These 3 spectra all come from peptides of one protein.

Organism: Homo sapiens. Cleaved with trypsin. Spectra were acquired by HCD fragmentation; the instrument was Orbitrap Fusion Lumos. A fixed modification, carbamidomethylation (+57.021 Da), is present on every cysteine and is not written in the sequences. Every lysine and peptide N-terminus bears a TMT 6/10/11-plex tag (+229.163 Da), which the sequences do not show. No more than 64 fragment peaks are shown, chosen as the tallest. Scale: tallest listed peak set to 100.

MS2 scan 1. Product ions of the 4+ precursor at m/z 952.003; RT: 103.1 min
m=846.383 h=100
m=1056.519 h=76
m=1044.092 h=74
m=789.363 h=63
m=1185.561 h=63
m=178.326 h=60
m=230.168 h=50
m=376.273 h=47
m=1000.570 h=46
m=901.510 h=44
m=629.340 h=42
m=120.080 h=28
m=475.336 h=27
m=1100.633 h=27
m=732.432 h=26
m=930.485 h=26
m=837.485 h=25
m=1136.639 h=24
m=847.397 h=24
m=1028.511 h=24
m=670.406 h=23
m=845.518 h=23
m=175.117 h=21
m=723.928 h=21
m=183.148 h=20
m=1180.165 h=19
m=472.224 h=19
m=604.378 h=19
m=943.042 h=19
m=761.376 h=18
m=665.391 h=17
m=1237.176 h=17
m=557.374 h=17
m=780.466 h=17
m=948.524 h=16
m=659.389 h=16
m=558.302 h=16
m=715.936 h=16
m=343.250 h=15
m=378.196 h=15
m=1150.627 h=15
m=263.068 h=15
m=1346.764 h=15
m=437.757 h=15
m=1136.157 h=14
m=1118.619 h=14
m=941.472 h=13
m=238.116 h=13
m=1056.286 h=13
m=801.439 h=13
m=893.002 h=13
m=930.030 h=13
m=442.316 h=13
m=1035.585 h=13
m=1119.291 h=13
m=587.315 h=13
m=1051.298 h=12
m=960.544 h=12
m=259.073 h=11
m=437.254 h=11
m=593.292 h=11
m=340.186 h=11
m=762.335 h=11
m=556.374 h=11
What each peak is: 376.273: y1 +K, 475.336: y2 +V, 604.378: y3 +E, 732.432: y4 +Q, 845.518: y5 +L, 960.544: y6 +D, 659.389: y7++ +K, 723.928: y8++ +E, 780.466: y9++ +L, 837.485: y10++ +N, 901.510: y11++ +Q, 1000.570: y13++ +VV, 1044.092: y14++ +S, 1100.633: y15++ +L, 1136.157: y16++ +A, 1237.176: y18++ +DS, 558.302: b3 +AQE, 629.340: b4 +A, 789.363: b5 +C, 846.383: b6 +G, 1056.519: b8 +PL, 1185.561: b9 +E, 893.002: y11-NH3++, 1035.585: y14-NH3++, 263.068: internal-M(+15.99)D, 230.168: cleaved tag
Assignment: AQEACGPLEM(+15.99)DSALSVVQNLEKDLQEVK
ID confidence: 0.99

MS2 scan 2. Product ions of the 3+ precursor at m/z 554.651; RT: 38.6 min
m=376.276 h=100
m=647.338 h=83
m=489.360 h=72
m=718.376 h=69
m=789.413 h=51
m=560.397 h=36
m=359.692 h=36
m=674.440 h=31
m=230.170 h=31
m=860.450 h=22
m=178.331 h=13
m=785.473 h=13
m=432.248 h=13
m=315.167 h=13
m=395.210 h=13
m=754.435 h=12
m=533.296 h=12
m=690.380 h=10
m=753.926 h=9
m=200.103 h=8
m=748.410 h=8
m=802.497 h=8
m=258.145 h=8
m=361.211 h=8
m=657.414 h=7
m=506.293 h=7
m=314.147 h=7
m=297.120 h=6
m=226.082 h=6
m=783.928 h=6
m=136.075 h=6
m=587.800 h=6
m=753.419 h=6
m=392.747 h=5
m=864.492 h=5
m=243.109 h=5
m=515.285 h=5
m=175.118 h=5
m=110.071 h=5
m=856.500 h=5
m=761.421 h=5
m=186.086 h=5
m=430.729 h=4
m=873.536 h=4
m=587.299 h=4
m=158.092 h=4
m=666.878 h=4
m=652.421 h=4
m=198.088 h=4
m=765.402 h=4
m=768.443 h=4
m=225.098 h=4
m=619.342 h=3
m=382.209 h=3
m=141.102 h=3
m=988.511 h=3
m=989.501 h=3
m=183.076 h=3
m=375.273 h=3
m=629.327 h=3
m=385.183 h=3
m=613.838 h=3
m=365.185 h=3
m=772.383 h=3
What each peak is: 376.276: y1 +K, 489.360: y2 +I, 560.397: y3 +A, 674.440: y4 +N, 802.497: y5 +Q, 873.536: y6 +A, 361.211: b1 +M, 432.248: b2 +A, 533.296: b3 +T, 647.338: b4 +N, 718.376: b5 +A, 789.413: b6 +A, 860.450: b7 +A, 988.511: b8 +Q, 657.414: y4-NH3, 785.473: y5-NH3, 515.285: b3-H2O, 629.327: b4-H2O, 772.383: b6-NH3, 619.342: a4, 690.380: a5, 761.421: a6, 158.092: internal-NA-CO, 186.086: internal-NA, 200.103: internal-AQ, 243.109: internal-QN, 314.147: internal-AQN, 385.183: internal-AAQN, 230.170: cleaved tag
Assignment: MATNAAAQNAIK
ID confidence: 0.99

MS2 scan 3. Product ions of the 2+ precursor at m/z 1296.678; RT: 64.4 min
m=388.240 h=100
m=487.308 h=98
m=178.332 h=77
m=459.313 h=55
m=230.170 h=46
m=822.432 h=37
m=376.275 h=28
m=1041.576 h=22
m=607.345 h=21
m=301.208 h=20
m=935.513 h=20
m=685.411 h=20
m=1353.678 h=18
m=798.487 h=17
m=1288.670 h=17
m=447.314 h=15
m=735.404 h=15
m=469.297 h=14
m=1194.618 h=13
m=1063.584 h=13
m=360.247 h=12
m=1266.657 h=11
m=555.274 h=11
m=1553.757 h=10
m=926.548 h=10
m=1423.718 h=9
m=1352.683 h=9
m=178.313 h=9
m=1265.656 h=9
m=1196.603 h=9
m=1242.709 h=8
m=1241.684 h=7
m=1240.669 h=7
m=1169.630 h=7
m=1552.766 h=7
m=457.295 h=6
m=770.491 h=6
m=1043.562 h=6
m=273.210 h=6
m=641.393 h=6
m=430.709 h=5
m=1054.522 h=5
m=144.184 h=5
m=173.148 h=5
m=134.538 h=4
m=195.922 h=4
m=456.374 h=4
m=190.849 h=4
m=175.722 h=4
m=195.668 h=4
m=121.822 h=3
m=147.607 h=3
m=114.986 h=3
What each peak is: 376.275: y1 +K, 447.314: y2 +A, 607.345: y3 +C, 735.404: y4 +Q, 822.432: y5 +S, 935.513: y6 +L, 1063.584: y7 +Q, 1194.618: y8 +M, 1265.656: y9 +A, 1352.683: y10 +S, 1423.718: y11 +A, 301.208: b1 +A, 388.240: b2 +S, 487.308: b3 +V, 685.411: b5 +PT, 798.487: b6 +I, 926.548: b7 +Q, 1041.576: b8 +D, 1169.630: b9 +Q, 1240.669: b10 +A, 469.297: b3-H2O, 273.210: a1, 360.247: a2, 459.313: a3, 555.274: internal-PTIQD, 230.170: cleaved tag, 1266.657: y9 iso1
Assignment: ASVPTIQDQASAMQLSQCAK
ID confidence: 0.99

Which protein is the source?
Talin-1 (TLN1, Q9Y490).